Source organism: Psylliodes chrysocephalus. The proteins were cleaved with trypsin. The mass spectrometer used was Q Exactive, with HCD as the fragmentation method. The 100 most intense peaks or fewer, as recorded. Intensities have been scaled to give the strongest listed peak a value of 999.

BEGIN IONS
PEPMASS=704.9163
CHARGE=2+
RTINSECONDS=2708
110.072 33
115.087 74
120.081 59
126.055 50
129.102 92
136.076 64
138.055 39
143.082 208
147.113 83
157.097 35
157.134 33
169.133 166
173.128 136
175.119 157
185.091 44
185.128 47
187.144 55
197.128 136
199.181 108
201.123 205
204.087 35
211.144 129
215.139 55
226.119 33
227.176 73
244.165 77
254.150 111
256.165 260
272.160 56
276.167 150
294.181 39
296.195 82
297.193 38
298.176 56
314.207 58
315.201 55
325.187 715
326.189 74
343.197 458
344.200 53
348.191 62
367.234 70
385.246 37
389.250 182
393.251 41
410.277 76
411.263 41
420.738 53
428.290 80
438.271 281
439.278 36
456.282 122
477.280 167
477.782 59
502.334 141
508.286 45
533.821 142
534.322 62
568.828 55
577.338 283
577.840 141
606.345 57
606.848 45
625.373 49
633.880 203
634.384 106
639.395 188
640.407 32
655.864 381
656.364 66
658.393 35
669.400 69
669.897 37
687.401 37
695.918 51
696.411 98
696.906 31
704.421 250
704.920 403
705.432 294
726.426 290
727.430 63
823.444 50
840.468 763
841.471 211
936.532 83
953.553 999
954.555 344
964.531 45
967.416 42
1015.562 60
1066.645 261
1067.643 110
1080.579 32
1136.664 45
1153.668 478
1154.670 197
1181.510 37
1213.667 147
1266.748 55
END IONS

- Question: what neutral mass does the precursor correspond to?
  Neutral mass = 2 × (m/z − 1.00728) = 1407.818 Da.

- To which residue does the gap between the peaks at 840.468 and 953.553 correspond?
  With a residue mass of 113.084, leucine or isoleucine (L/I) matches the gap of 113.085.

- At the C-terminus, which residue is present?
  R, arginine.

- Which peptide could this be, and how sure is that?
  1. AALSILNSHLLTR: near certain

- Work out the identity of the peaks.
  y1 = 175.119, y2 = 276.167, y3 = 389.250, y4 = 502.334, y5 = 639.395, y6 = 726.426, y7 = 840.468, y7^2 = 420.738, y8 = 953.553, y8^2 = 477.280, y9 = 1066.645, y9^2 = 533.821, y10 = 1153.668, y10^2 = 577.338, y11 = 1266.748, y11^2 = 633.880, y12^2 = 669.400, b2 = 143.082, b3 = 256.165, b4 = 343.197, b5 = 456.282, y7-17 = 823.444, y8-17 = 936.532, y10-17^2 = 568.828, y11-17^2 = 625.373, b4-18 = 325.187, b5-18 = 438.271, a2 = 115.087, a4 = 315.201, a5 = 428.290, parent-18^2 = 695.918, parent-17^2 = 696.411, parent^2 = 704.920, int. AL-28 = 157.134, int. LS-28 = 173.128, int. AL = 185.128, int. LT-28 = 187.144, int. LT-18 = 197.128, int. IL-28 = 199.181, int. LS = 201.123, int. LT = 215.139, int. IL = 227.176, int. ALS-18 = 254.150, int. ALS = 272.160, int. LSI-18 = 296.195, int. LSI = 314.207, int. ALSI = 385.246, imm(H) = 110.072, b4-18 13C = 326.189, b4 13C = 344.200, b5-18 13C = 439.278, y8^2 13C = 477.782, y9^2 13C = 534.322, y10^2 13C = 577.840, y11^2 13C = 634.384, y12^2 13C = 669.897, parent-17^2 13C = 696.906, y6 13C = 727.430, y7 13C = 841.471, y8 13C = 954.555, y9 13C = 1067.643, y10 13C = 1154.670